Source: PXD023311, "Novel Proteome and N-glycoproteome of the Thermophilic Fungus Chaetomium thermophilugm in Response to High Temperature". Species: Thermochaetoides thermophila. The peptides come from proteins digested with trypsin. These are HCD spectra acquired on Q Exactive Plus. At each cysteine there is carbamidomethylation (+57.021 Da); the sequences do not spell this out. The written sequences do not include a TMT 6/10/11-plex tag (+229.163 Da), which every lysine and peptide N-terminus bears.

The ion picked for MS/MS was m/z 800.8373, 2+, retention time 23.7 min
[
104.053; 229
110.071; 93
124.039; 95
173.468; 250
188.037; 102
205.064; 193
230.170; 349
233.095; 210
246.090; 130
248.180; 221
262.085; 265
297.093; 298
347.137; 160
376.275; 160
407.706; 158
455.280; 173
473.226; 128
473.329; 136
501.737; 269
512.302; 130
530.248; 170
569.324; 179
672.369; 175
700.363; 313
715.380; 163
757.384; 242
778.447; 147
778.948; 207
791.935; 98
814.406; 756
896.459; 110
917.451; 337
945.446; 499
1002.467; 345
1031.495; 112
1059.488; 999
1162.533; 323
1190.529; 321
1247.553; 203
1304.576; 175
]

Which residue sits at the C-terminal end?
Methionine, i.e. M.

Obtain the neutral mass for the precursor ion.
1599.660 Da [(m/z − 1.00728) × 2].

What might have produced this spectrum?
GPAGGMGGMGGMGGM(ox)M, good, 85%; else GPAGGMGGMGGMGGMM(ox), speculative, 5%

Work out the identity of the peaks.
{"y2": 297.093, "b3": 455.280, "b4": 512.302, "b5": 569.324, "b6": 700.363, "b7": 757.384, "b8": 814.406, "b9": 945.446, "b10": 1002.467, "b11": 1059.488, "b12": 1190.529, "b13": 1247.553, "b14": 1304.576, "y2-CH4SO": 233.095, "y4-CH4SO": 347.137, "a6": 672.369, "a9": 917.451, "a11": 1031.495, "a12": 1162.533, "internal GM(ox)": 205.064, "internal GGM": 246.090, "internal GGM(ox)": 262.085, "immonium M": 104.053, "cleaved tag": 230.170}

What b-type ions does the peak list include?
b3, b4, b5, b6, b7, b8, b9, b10, b11, b12, b13 and b14.

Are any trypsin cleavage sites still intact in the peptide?
No site was missed.

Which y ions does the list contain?
y2.